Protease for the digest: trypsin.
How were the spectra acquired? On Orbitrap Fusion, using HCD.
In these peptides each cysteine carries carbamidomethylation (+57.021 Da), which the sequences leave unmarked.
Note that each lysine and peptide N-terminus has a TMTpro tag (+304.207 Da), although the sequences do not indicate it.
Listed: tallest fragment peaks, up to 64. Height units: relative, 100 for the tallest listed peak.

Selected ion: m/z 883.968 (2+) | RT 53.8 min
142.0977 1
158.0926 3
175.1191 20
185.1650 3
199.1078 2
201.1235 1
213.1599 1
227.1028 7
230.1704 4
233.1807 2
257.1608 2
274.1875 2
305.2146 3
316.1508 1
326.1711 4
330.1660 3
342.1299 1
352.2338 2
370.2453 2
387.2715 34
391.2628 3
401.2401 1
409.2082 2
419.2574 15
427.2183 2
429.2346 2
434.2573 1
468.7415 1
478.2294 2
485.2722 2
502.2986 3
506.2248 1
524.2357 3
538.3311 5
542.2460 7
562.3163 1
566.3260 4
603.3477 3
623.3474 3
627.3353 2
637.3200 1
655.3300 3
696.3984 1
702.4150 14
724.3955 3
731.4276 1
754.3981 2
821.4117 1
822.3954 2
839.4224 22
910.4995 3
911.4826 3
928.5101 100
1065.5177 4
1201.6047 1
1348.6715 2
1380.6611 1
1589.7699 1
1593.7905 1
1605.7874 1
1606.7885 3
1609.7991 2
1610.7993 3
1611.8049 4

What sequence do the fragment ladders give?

Precursor record: m/z 883.968 | charge 2+ | neutral mass 1765.921 Da.

y series from the C-terminal end, starting value H2O + H+ (19.018):
y1 175.1191: +156.1013 = R
y2 274.1875: +99.0684 = V
y3 387.2715: +113.0840 = L/I
y4 502.2986: +115.0271 = D
y5 603.3477: +101.0491 = T
y6 702.4150: +99.0673 = V
y8 928.5101: +226.0951 = possibly E + P
y 1201.6047: +273.0946 = possibly S + W
y 1348.6715: +147.0668 = F
Last y -> MH+ (whole peptide): 418.26 = N with the terminal +304.21

b ladder as read from the N-terminus, with a proton (1.007) as the base:
b1 419.2574: +418.2501 = N with the terminal +304.21
b2 566.3260: +147.0686 = F
b3 623.3474: +57.0214 = G
b4 724.3955: +101.0481 = T
b5 839.4224: +115.0269 = D
b7 1065.5177: +226.0953 = possibly E + P
b 1380.6611: +315.1434 = a stretch that the mass alone does not identify
Remainder from the last b ion to MH+ minus water: 368.26 = a stretch that the mass alone does not identify

So far the sequence reads NFGTD[gap 226.0953]VTDLVR, with masses in place of the unread parts. L = Leu or Ile.

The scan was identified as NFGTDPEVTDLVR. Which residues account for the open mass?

226.0953 Da is PE, whose residues add up to 226.095.
The peptide's calculated mass is 1765.917 Da.

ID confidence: 99%
Assigned peaks: 158.09 y1-NH3 | 175.12 y1 | 185.17 int LV-CO | 199.11 int PE-CO | 201.12 int VT | 213.16 int LV | 227.10 int PE | 257.16 y2-NH3 | 274.19 y2 | 305.21 tag ion | 316.15 int VTD | 326.17 int PEV | 330.17 int EVT | 342.13 int DPE | 370.25 y3-NH3 | 387.27 y3 | 391.26 a1 | 419.26 b1 | 427.22 int PEVT | 429.23 int VTDL | 485.27 y4-NH3 | 502.30 y4 | 538.33 a2 | 542.25 int PEVTD | 566.33 b2 | 603.35 y5 | 623.35 b3 | 655.33 int PEVTDL | 696.40 a4 | 702.42 y6 | 724.40 b4 | 821.41 b5-H2O | 822.40 b5-NH3 | 839.42 b5 | 910.50 y8-H2O | 911.48 y8-NH3 | 928.51 y8 | 1065.52 b7 | 1201.60 y11 | 1348.67 y12 | 1380.66 b10